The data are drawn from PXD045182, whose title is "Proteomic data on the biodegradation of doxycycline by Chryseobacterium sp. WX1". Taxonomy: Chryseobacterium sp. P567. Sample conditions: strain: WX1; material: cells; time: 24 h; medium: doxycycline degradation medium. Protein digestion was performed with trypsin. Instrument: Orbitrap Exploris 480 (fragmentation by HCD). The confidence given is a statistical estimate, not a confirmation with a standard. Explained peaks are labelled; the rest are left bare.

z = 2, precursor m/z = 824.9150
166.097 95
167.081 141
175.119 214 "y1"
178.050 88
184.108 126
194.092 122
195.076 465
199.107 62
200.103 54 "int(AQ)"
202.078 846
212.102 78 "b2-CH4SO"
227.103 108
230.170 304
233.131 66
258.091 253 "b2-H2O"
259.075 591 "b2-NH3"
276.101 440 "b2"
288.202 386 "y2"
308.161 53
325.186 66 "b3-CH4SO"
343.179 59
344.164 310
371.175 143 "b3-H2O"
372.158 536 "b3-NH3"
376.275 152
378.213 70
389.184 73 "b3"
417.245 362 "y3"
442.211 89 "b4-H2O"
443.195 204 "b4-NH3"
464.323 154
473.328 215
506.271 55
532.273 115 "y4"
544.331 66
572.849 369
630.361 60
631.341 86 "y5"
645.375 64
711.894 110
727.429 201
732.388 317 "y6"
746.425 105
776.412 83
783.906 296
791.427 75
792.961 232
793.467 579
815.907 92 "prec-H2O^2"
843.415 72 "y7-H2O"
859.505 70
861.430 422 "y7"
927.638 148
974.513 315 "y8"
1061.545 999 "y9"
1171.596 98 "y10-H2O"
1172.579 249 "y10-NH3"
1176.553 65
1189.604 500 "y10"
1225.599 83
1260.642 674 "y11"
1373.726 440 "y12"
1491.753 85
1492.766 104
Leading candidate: QM[Oxidation]IAQSIETVDEIR, 99%
Chemical formula: C68H117N19O26S
Monoisotopic mass: 1647.8138 Da
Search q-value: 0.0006